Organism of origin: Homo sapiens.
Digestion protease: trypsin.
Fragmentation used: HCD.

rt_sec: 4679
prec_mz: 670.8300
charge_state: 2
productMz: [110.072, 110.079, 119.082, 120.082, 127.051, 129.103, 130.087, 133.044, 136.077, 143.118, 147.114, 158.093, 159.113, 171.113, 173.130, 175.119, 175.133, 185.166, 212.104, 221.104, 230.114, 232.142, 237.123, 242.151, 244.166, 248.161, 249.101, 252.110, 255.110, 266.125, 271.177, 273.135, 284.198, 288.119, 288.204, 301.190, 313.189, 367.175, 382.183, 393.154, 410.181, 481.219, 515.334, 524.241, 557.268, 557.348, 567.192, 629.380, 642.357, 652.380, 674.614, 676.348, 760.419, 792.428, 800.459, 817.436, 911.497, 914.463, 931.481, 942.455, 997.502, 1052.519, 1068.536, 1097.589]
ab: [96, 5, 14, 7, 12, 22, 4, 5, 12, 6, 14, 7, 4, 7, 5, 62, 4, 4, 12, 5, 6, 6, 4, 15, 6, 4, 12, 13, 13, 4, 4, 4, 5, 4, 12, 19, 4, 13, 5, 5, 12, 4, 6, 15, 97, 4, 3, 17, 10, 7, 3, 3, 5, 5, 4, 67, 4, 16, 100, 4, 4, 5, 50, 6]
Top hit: [+43.0058]-TQHNGMNNIIR
ID confidence: near certain, 99%
Mods: carbamylation on the N-terminus; Chemical formula: C53H89N21O18S; Monoisotopic mass: 1339.6415 Da; Precursor mass error: +2.9 ppm; Matched intensity: 54%; Bonds covered: 8 of 10; Neutral mass: 1339.645 Da
Peak annotations: 110.072 is H immonium, 158.093 is y1-NH3, 175.119 is y1, 252.110 is int HN, 255.110 is b2-H2O, 266.125 is int QH, 271.177 is y2-NH3, 288.204 is y2, 382.183 is a3, 393.154 is b3-NH3, 410.181 is b3, 515.334 is y4, 629.380 is y5, 760.419 is y6, 817.436 is y7, 914.463 is y8-NH3, 931.481 is y8, 1068.536 is y9